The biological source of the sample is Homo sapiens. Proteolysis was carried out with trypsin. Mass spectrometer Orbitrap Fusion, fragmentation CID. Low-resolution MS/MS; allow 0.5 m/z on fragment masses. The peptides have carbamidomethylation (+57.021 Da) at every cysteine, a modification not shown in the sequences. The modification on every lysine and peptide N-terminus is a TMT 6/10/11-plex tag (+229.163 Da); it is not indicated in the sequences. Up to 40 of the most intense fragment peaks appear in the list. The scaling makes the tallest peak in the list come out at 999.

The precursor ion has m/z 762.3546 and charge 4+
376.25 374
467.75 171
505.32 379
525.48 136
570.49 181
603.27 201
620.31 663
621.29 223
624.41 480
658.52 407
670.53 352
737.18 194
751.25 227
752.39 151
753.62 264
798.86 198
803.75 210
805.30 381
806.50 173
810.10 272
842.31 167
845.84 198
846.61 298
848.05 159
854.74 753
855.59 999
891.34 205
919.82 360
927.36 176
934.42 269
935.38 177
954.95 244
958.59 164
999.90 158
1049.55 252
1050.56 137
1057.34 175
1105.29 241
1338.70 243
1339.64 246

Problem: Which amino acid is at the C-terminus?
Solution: K (lysine).

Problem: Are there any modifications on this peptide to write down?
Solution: Nope.

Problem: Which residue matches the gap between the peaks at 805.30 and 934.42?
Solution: For a gap of 129.12, the match is glutamate (E), with residue mass 129.04.

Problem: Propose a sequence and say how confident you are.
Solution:
- DLSLFEDCEPEELTDWSMDEK: almost certain, 99%

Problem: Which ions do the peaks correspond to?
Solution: 376.25 = y1+, 467.75 = b6++, 505.32 = y2+, 525.48 = b7++, 570.49 = y7++, 603.27 = y3-NH3+, 620.31 = y3+, 621.29 = y3+ isotope, 658.52 = b4+, 751.25 = y4+, 805.30 = b5+, 845.84 = y12-H2O++, 854.74 = y12++, 919.82 = y13++, 934.42 = b6+, 935.38 = b6+ isotope, 999.90 = y14++, 1049.55 = b7+, 1050.56 = b7+ isotope, 1057.34 = y15++, 1105.29 = b16++, 1338.70 = b9+, 1339.64 = b9+ isotope

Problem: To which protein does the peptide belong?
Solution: Ligand-dependent nuclear receptor corepressor-like protein (LCORL, Q8N3X6), residues 68 to 88.

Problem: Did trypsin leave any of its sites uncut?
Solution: None were missed.

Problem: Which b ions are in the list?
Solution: b4, b5, b6, b7, b9 and b16.

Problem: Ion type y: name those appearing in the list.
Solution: y1, y2, y3, y4, y7, y12, y13, y14 and y15.